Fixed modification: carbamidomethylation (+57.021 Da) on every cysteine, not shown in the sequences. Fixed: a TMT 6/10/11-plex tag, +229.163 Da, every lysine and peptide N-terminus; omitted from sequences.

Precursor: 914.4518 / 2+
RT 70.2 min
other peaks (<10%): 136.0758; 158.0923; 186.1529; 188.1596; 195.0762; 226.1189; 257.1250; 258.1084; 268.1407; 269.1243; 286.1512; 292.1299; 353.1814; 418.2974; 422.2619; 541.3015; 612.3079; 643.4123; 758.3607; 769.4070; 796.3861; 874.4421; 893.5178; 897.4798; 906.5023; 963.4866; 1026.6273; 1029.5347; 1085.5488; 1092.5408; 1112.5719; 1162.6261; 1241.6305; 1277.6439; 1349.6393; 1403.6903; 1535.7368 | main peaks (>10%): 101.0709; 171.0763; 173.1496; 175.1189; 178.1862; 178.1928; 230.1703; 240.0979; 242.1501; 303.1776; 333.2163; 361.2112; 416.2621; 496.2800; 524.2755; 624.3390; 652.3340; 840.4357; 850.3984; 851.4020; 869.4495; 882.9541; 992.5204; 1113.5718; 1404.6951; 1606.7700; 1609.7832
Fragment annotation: 175.1189 [y1], 303.1776 [y2], 416.2621 [y3], 1029.5347 [y8], 361.2112 [b1], 524.2755 [b2], 652.3340 [b3], 158.0923 [y1-NH3], 286.1512 [y2-NH3], 897.4798 [y7-NH3], 1112.5719 [y9-CH4SO], 1403.6903 [y11-CH4SO], 850.3984 [b5-CH4SO], 963.4866 [b6-CH4SO], 333.2163 [a1], 496.2800 [a2], 624.3390 [a3], 101.0709 [Q immonium], 136.0758 [Y immonium], 230.1703 [intact tag]
Match: MYQM[+15.9949]DIQQELQR [almost certain, 99%]
PTMs: oxidation on M4; Chemical formula: C74[13C]4H127N20[15N]O25S2; Calculated mass: 1826.8858 Da; Share of listed intensity explained: 43%; Cleavages seen: 7 of 11; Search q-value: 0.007; Protein: Apolipoprotein B-100 (APOB, P04114); Residues: 2523-2534; Species: Homo sapiens; Observed mass: 1826.889 Da

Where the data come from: In terms of species, the sample is from Homo sapiens. Micro-dissected arteriolar rings lysed in urea/thiourea/CHAPS buffer, FASP tryptic digestion, TMT 10-plex labelling, pooled, high-pH reverse-phase offline fractionation, low-pH nano-LC-MS/MS with data-dependent top-15 HCD on Orbitrap. The digesting enzyme was trypsin. MS/MS on Q Exactive, fragmentation by HCD.